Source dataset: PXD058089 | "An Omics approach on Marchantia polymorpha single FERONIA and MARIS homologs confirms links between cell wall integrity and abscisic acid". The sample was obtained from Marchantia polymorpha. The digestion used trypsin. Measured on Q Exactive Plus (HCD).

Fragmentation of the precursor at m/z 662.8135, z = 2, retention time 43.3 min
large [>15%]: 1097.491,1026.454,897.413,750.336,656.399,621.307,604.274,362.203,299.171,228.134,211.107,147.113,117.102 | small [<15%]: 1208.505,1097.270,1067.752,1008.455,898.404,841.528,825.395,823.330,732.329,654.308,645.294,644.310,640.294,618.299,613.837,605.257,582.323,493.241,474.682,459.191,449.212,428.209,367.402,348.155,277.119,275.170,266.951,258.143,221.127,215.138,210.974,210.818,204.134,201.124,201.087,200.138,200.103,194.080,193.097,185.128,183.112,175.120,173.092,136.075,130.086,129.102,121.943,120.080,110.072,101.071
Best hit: VQAEFEQMSQK 99%
Elemental formula: C56H89N15O20S
Backbone bonds with an ion: 8 of 10
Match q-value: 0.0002
Precursor neutral mass: 1323.612 Da
Fragment assignments: y_9 (1097.491) | b_2 (228.134) | y_7 (897.413) | b_2-17 (211.107) | y_5-17 (604.274) | y_8 (1026.454) | y_3 (362.203) | b_3 (299.171) | y_5 (621.307) | y_1 (147.113) | y_4 (493.241) | y_1-18 (129.102) | a_2 (200.138) | imm F (120.080) | imm Q (101.071) | y_2 (275.170) | internal QA (200.103) | y_2-17 (258.143) | y_1-17 (130.086) | internal AEF (348.155) | internal EF (277.119) | y_7^2 (449.212) | b_4 (428.209) | internal AE-28 (173.092) | y_6-18 (732.329) | internal AE (201.087)